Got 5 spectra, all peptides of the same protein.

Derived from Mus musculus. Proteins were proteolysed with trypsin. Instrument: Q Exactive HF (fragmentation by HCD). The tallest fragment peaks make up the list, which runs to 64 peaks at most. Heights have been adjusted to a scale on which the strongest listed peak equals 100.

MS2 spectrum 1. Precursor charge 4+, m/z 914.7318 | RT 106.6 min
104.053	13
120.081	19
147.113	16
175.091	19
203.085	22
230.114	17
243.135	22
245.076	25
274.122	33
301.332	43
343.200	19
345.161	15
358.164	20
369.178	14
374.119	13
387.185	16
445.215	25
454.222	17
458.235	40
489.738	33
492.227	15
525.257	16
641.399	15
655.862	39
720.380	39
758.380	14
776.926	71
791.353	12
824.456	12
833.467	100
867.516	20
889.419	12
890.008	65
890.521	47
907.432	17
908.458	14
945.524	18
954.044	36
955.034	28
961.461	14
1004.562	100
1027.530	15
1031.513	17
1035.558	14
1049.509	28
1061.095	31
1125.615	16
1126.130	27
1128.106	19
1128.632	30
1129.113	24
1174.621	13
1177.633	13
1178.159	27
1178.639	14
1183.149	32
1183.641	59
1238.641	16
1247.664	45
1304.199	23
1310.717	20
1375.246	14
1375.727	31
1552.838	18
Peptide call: MAAAFNTTVAALEDELTQLILEGLINARIDSHSK [0.99]
Identified fragments: [(104.053, "imm(M)"), (120.081, "imm(F)"), (147.113, "y1"), (175.091, "a2"), (203.085, "b2"), (230.114, "int. TQ"), (243.135, "int. LE"), (245.076, "int. ED"), (274.122, "b3"), (343.200, "int. LTQ"), (345.161, "b4"), (374.119, "int. EDE"), (458.235, "y4"), (492.227, "b5"), (655.862, "y12^2+"), (720.380, "y13^2+"), (776.926, "y14^2+"), (824.456, "y15-18^2+"), (833.467, "y15^2+"), (889.419, "b9-18"), (890.008, "y16^2+"), (907.432, "b9"), (945.524, "y17-17^2+"), (954.044, "y17^2+"), (1004.562, "y18^2+"), (1027.530, "y9"), (1031.513, "b11-18"), (1049.509, "b11"), (1061.095, "y19^2+"), (1125.615, "y20^2+"), (1174.621, "y21-17^2+"), (1183.149, "y21^2+"), (1183.641, "y21^2+ isotope"), (1238.641, "y22-18^2+"), (1247.664, "y22^2+"), (1304.199, "y23^2+"), (1310.717, "y12"), (1375.246, "y25^2+"), (1552.838, "y14")]

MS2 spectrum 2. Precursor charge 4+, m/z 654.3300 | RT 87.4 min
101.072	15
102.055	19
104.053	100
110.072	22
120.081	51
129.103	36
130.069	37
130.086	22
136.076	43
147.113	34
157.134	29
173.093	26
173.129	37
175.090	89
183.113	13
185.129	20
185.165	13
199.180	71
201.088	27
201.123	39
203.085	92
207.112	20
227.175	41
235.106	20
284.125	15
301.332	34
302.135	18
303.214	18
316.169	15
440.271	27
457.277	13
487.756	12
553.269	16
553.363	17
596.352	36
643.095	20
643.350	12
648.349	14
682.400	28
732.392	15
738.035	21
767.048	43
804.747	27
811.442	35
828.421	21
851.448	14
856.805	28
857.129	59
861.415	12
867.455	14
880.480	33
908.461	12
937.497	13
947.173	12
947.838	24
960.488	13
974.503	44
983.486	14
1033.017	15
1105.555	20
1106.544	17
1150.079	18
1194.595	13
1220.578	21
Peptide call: MALSFVQRTFNVDMYEEIHRK [0.99]
Identified fragments: [(101.072, "imm(Q)"), (102.055, "imm(E)"), (104.053, "imm(M)"), (110.072, "imm(H)"), (120.081, "imm(F)"), (129.103, "y1-18"), (130.086, "y1-17"), (136.076, "imm(Y)"), (147.113, "y1"), (157.134, "int. AL-28"), (173.129, "int. LS-28"), (175.090, "a2"), (183.113, "int. LS-18"), (185.129, "int. AL"), (201.123, "int. LS"), (203.085, "b2"), (207.112, "int. SF-28"), (235.106, "int. SF"), (303.214, "y2"), (316.169, "b3"), (440.271, "y3"), (487.756, "y7^2+"), (553.269, "y8^2+"), (553.363, "y4"), (682.400, "y5"), (738.035, "y17^3+"), (767.048, "y18^3+"), (804.747, "y19^3+"), (811.442, "y6"), (828.421, "y20^3+"), (974.503, "y7"), (983.486, "y15^2+"), (1033.017, "y16^2+"), (1105.555, "y8"), (1106.544, "y17^2+"), (1150.079, "y18^2+"), (1220.578, "y9")]

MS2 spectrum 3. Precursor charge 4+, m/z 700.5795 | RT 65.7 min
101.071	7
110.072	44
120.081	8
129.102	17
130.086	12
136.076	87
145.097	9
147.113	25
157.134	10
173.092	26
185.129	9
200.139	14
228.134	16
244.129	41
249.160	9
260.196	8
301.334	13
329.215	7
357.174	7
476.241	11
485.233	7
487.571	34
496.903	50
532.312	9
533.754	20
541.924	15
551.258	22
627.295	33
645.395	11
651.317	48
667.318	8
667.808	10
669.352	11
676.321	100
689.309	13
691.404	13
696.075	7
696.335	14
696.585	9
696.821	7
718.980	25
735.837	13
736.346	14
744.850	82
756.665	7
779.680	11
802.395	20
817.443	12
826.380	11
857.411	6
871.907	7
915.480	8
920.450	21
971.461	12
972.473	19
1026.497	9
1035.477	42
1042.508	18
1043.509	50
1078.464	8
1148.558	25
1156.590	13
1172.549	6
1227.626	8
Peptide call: ESIRRGHDDLGDHYLDCGDLSNALK [0.90]
Identified fragments: [(110.072, "imm(H)"), (129.102, "y1-18"), (130.086, "y1-17"), (136.076, "imm(Y)"), (147.113, "y1"), (157.134, "int. AL-28"), (185.129, "int. AL"), (260.196, "y2"), (476.241, "b8^2+"), (496.903, "b13^3+"), (532.312, "y5"), (533.754, "b9^2+"), (551.258, "b14^3+"), (627.295, "b16^3+"), (645.395, "y6"), (667.318, "b12-18^2+"), (667.808, "b12-17^2+"), (676.321, "b12^2+"), (696.075, "prec-18^4+"), (718.980, "b19^3+"), (744.850, "b13^2+"), (817.443, "y8"), (826.380, "b14^2+"), (920.450, "y9"), (1035.477, "y10"), (1148.558, "y11")]

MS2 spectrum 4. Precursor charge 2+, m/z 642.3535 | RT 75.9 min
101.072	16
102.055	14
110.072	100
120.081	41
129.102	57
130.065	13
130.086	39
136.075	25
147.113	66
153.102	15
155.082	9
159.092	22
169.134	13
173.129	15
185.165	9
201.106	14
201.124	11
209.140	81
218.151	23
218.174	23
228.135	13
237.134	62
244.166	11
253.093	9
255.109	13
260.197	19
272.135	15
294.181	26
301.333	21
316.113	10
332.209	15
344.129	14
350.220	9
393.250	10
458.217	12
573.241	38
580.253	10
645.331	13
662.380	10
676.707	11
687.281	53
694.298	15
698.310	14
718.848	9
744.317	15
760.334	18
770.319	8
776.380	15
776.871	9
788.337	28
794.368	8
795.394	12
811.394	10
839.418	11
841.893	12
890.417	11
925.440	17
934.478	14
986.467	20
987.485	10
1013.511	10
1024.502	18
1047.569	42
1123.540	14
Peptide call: HVINMCLNVIK [0.99]
Identified fragments: [(110.072, "imm(H)"), (129.102, "y1-18"), (130.086, "y1-17"), (147.113, "y1"), (209.140, "a2"), (237.134, "b2"), (260.197, "y2"), (332.209, "b3-18"), (350.220, "b3"), (698.310, "b6"), (794.368, "b7-17"), (811.394, "b7"), (925.440, "b8"), (934.478, "y8"), (1024.502, "b9"), (1047.569, "y9")]

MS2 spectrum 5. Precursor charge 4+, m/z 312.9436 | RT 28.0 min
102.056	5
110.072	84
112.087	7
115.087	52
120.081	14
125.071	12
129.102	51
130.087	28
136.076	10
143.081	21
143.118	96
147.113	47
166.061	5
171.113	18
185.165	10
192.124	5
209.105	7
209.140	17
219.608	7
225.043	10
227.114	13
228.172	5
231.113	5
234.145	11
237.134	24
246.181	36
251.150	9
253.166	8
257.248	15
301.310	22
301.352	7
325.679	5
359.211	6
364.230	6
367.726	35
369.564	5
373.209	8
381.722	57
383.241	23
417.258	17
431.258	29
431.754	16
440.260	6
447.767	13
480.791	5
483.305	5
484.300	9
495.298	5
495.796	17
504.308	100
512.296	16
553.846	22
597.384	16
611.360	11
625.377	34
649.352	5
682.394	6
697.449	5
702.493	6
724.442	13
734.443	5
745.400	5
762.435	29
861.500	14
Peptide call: AAVLRNQIHVK [0.99]
Identified fragments: [(110.072, "imm(H)"), (112.087, "imm(R-17)"), (115.087, "a2"), (125.071, "b2-18"), (129.102, "y1-18"), (130.087, "y1-17"), (143.081, "b2"), (143.118, "int. AV-28"), (147.113, "y1"), (171.113, "int. AV"), (192.124, "y3^2+"), (209.140, "int. HV-28"), (228.172, "y2-18"), (237.134, "int. HV"), (246.181, "y2"), (251.150, "int. IH"), (369.564, "y9^3+"), (383.241, "y3"), (447.767, "y7^2+"), (483.305, "int. VLRN"), (495.796, "y8-17^2+"), (504.308, "y8^2+"), (512.296, "int. LRNQ"), (553.846, "y9^2+"), (597.384, "a6"), (625.377, "b6")]

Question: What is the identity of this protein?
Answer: COP9 signalosome complex subunit 1 (Gps1, Q99LD4).

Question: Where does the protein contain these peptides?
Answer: MALSFVQRTFNVDMYEEIHRK (61-81), ESIRRGHDDLGDHYLDCGDLSNALK (139-163), HVINMCLNVIK (177-187), MAAAFNTTVAALEDELTQLILEGLINARIDSHSK (369-402), AAVLRNQIHVK (437-447).

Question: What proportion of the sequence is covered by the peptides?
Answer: Coverage 22% (102/471 residues).